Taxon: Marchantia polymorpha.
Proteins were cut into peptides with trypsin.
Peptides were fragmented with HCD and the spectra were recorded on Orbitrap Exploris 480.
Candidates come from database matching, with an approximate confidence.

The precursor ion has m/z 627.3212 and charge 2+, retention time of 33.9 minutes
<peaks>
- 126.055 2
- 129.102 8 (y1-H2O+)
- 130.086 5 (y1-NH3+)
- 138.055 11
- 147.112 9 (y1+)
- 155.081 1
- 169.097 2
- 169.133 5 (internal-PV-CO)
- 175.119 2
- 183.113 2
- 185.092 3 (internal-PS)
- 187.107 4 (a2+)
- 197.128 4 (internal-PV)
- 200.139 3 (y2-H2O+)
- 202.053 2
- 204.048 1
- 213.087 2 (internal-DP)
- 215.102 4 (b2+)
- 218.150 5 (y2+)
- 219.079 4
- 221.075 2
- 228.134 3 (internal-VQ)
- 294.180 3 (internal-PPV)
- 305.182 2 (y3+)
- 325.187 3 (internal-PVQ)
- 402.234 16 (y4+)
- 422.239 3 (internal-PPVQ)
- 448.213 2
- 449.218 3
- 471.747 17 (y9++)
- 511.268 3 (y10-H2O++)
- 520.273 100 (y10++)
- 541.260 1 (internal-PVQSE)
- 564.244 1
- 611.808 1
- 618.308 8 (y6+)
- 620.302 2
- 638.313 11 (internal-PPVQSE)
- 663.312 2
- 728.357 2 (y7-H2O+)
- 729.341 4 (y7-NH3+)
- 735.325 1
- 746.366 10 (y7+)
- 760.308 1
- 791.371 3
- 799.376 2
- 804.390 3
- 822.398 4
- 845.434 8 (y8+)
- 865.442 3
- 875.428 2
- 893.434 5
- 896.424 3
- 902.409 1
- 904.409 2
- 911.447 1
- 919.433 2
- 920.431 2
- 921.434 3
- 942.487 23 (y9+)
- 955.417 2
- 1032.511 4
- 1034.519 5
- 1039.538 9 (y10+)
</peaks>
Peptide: VDPPVQSEPSAK (prob. 0.99)
Theoretical neutral mass: 1252.6299 Da; Precursor mass error: -1.7 ppm; Intensity explained: 76%; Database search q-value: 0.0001; Residues whose order the peaks leave open: V1-D2, S7-E8